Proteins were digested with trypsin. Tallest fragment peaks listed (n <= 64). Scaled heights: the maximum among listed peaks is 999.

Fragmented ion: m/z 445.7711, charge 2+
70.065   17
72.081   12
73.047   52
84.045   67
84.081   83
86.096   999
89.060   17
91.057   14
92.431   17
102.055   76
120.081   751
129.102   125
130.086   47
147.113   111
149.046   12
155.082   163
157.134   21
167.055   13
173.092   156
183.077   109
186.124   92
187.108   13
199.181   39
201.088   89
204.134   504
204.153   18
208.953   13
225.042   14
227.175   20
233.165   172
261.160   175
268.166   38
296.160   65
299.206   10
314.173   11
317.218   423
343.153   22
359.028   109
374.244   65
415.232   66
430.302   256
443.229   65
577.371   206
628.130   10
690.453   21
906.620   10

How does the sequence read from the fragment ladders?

The precursor ion at m/z 445.7711 carries charge 2+, so its neutral mass is 889.528 Da.

y series, read from the C-terminus, starting from water plus a proton (19.018):
y1 147.113: +128.095 = K
y2 204.134: +57.021 = G
y3 317.218: +113.084 = L/I
y4 430.302: +113.084 = L/I
y5 577.371: +147.069 = F
y6 690.453: +113.082 = L/I
The last y ion falls 200.08 short of MH+, which corresponds to a mass that would fit A + E

Take a proton (1.007) as the start and read the b series from the N-terminus:
b2 201.088: +200.081 = a mass that would fit A + E
b3 314.173: +113.085 = L/I

These singly charged ions give only part of the sequence: <200.081>LFLLGK. L = Leu or Ile.

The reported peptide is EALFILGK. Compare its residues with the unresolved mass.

200.081: EA, 200.080 by calculation
Its calculated mass is 889.527 Da, and the precursor gives 889.528.

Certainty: confident
Peak annotations: 147.113 is y1, 204.134 is y2, 317.218 is y3, 430.302 is y4, 577.371 is y5, 690.453 is y6, 201.088 is b2, 314.173 is b3, 129.102 is y1-H2O, 130.086 is y1-NH3, 186.124 is y2-H2O, 187.108 is y2-NH3, 299.206 is y3-H2O, 183.077 is b2-H2O, 296.160 is b3-H2O, 443.229 is b4-H2O, 102.055 is a1, 173.092 is a2, 199.181 is int(IL-CO), 227.175 is int(IL), 233.165 is int(LF-CO), 261.160 is int(LF), 374.244 is int(LFI), 84.045 is E-H2O immonium, 84.081 is K-NH3 immonium, 86.096 is L/I immonium, 120.081 is F immonium